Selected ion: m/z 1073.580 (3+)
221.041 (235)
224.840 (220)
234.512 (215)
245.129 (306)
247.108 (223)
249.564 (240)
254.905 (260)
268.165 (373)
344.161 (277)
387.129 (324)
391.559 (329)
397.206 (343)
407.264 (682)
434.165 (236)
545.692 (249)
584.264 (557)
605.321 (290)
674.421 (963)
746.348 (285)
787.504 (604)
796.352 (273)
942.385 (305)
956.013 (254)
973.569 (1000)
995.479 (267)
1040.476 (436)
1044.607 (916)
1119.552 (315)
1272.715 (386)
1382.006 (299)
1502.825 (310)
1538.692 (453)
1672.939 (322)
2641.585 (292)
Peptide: IVFPNGSIDPWHALGITQDIAADLPAVFIK
Confidence: tentative
Assigned peaks:
| m/z | ion |
|---|---|
| 973.569 | y9 |
| 674.421 | y6 |
| 1044.607 | y10 |
| 407.264 | y3 |
| 787.504 | y7 |
| 584.264 | int PNGSID |
| 1272.715 | y12 |
| 268.165 | int PAV |
| 397.206 | int ADLP |
| 605.321 | int PWHAL |

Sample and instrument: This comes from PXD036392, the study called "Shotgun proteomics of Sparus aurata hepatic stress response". This one is from Sparus aurata. The sample: material: liver; trial: net handling; time: 45 days. The digesting enzyme was trypsin. Instrument = Q Exactive.